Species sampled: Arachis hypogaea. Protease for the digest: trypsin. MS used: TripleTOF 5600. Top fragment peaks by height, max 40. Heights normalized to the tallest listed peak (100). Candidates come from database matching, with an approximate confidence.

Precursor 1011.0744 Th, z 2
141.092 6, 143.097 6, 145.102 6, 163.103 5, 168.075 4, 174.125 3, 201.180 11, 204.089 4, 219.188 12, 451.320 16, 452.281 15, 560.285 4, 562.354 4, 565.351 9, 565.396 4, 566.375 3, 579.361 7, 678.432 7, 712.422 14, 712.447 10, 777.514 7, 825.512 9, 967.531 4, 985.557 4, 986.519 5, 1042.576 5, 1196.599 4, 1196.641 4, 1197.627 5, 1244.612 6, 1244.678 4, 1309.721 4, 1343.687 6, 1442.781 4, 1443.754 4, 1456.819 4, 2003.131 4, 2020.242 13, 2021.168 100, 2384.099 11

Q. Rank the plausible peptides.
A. (itraq8)-FLFIC(cam)GSDVVQK(itraq8), high, 99%

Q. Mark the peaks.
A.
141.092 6 ?, 143.097 6 ?, 145.102 6 ?, 163.103 5 ?, 168.075 4 ?, 174.125 3 ?, 201.180 11 ?, 204.089 4 ?, 219.188 12 ?, 451.320 16 y1, 452.281 15 b1, 560.285 4 ?, 562.354 4 y2-NH3, 565.351 9 ?, 565.396 4 ?, 566.375 3 ?, 579.361 7 ?, 678.432 7 y3, 712.422 14 b3, 712.447 10 ?, 777.514 7 y4, 825.512 9 b4, 967.531 4 b5-H2O, 985.557 4 b5, 986.519 5 ?, 1042.576 5 b6, 1196.599 4 ?, 1196.641 4 y8, 1197.627 5 ?, 1244.612 6 b8, 1244.678 4 ?, 1309.721 4 y9, 1343.687 6 b9, 1442.781 4 b10, 1443.754 4 ?, 1456.819 4 ?, 2003.131 4 ?, 2020.242 13 ?, 2021.168 100 ?, 2384.099 11 ?

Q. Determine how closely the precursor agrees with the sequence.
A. Error in ppm: +3.2 (calculated m/z 1011.0711).

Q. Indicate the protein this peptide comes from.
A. Basic 7S globulin (Ahy_B09g097769, A0A444XQ96), residues 161 to 172; number of other genes with the same peptide: 1.

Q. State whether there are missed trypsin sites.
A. Missed cleavages: none.

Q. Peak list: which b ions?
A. b1, b3, b4, b5, b6, b8, b9 and b10.